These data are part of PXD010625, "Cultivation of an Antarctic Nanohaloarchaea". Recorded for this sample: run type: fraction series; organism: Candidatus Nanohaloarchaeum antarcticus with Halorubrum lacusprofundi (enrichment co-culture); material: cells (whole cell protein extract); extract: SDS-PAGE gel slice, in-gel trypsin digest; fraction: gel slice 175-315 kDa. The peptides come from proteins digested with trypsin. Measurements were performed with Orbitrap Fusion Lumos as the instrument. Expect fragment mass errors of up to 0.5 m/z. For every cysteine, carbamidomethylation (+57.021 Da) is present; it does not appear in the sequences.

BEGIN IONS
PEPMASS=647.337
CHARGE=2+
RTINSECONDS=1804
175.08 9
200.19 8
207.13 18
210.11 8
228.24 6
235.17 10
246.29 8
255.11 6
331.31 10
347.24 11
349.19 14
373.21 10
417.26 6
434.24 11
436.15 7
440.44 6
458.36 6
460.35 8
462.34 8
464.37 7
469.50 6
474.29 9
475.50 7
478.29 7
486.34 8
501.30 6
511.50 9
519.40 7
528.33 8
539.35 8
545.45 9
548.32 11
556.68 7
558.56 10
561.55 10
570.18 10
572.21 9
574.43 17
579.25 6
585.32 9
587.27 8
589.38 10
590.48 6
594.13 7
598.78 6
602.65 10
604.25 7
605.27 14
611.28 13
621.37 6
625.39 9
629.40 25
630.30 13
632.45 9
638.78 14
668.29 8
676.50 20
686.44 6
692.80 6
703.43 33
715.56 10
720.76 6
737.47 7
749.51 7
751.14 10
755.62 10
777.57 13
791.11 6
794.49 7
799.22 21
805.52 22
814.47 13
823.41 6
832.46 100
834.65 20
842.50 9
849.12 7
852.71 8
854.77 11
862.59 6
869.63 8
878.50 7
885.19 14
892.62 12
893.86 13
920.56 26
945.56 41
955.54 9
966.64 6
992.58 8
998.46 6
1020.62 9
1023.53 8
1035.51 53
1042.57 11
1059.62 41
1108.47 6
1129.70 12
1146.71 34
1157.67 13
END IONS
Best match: FSNIEENITVK
Estimated confidence: near certain
Mods: none
Theoretical neutral mass: 1292.6612 Da
Share of listed intensity explained: 32%
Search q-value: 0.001
Neutral mass: 1292.659 Da
Fragment assignments:
mz,ion
246.29,y2
347.24,y3
460.35,y4
574.43,y5
703.43,y6
832.46,y7
945.56,y8
1059.62,y9
1146.71,y10
235.17,b2
349.19,b3
462.34,b4
228.24,y2-H2O
686.44,y6-NH3
814.47,y7-H2O
1042.57,y9-NH3
207.13,a2
434.24,a4